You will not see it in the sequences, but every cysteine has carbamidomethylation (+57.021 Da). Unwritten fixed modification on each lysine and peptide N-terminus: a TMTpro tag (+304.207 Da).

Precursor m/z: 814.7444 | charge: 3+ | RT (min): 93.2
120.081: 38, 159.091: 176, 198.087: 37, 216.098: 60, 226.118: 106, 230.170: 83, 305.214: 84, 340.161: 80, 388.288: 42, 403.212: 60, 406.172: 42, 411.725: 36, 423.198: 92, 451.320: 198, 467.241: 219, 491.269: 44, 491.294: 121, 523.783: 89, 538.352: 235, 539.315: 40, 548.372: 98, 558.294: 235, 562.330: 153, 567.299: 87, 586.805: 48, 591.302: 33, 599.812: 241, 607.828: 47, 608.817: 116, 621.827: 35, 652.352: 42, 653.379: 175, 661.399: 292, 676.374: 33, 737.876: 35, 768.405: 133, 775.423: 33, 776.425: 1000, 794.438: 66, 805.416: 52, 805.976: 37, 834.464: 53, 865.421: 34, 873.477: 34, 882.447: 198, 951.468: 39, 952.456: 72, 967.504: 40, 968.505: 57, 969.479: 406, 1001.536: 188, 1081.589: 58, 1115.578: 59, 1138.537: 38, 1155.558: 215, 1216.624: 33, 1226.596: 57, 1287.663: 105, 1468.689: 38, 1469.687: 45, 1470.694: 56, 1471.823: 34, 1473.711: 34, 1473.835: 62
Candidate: WAVDPQNTAWSNDDSK, almost certain
Calculated monoisotopic mass: 2441.2108 Da
Precursor error: +0.2 ppm
Backbone bonds with an ion: 15 of 15
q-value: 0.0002
Organism: Homo sapiens
Neutral mass: 2441.211 Da
Peak annotations:
- immonium W, 159.091
- internal-NT-H2O, 198.087
- internal-NT, 216.098
- internal-PQ, 226.118
- cleaved tag, 305.214
- internal-PQN, 340.161
- y1, 451.320
- b1, 491.294
- y2, 538.352
- b2, 562.330
- y3, 653.379
- b3, 661.399
- y4, 768.405
- b4, 776.425
- y5-NH3, 865.421
- b5, 873.477
- y5, 882.447
- y6-H2O, 951.468
- y6-NH3, 952.456
- y6, 969.479
- b6, 1001.536
- b7, 1115.578
- y7-NH3, 1138.537
- y7, 1155.558
- b8, 1216.624
- y8, 1226.596
- b9, 1287.663

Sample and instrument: The material is from Homo sapiens. Recorded for this sample: strain: GSC456; material: glioblastoma stem cells; health: glioblastoma; fraction: 04. The digestion used trypsin. Recorded with HCD fragmentation (instrument: Orbitrap Fusion Lumos).